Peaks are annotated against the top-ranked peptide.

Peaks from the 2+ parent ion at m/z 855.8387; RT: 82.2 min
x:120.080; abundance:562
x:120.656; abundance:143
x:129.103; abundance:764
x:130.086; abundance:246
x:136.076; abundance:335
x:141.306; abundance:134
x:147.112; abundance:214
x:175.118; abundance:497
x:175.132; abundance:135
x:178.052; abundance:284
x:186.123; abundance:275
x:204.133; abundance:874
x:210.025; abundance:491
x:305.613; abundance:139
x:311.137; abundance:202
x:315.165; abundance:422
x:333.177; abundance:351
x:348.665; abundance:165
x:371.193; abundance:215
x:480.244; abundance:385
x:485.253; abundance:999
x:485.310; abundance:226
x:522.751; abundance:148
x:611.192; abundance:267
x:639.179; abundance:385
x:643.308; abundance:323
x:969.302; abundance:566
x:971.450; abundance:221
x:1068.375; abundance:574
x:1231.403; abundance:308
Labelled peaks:
147.112 → y1+ +K
204.133 → y2+ +G
333.177 → y3+ +E
480.244 → y4+ +F
643.308 → y5+ +Y
971.450 → y8+ +NDV
639.179 → b6+
969.302 → b9+ +TND
1068.375 → b10+ +V
129.103 → y1-H2O+
130.086 → y1-NH3+
186.123 → y2-H2O+
315.165 → y3-H2O+
311.137 → YF internal
120.080 → immonium F
136.076 → immonium Y
Call: C[Pyro-carbamidomethyl]GEDGHTNDVYFEGK
Assignment confidence: 0.70
Lower-ranked matches: other 0.30
Precursor neutral mass: 1709.663 Da

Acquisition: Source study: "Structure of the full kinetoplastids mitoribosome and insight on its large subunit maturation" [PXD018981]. The study's record names Leishmania tarentolae and Trypanosoma cruzi cruzi. Digested with trypsin. Instrument: Q Exactive; fragmentation: HCD.